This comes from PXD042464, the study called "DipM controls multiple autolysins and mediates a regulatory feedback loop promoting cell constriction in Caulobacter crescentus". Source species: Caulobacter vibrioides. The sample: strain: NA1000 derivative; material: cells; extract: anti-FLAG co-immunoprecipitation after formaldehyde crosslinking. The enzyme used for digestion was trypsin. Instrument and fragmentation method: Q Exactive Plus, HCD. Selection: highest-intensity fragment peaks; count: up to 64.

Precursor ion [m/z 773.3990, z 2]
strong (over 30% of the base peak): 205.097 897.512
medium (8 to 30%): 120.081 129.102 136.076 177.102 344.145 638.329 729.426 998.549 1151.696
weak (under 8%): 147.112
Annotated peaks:
y1+ 147.11
y9+ 729.43
y11+ 897.51
y12+ 998.55
b2+ 205.10
y1-H2O+ 129.10
a2+ 177.10
internal-LDD 344.15
imm. F 120.08
ID: GFLDDTPAGGGAGAVLK
Confidence: 90%
Modifications: none | Monoisotopic mass: 1544.7835 Da | Precursor error: -0.0 ppm | Matched intensity: 89% | Order not fixed by the main ion series: G1-F2, L3-D5, P7-A8, G9-L16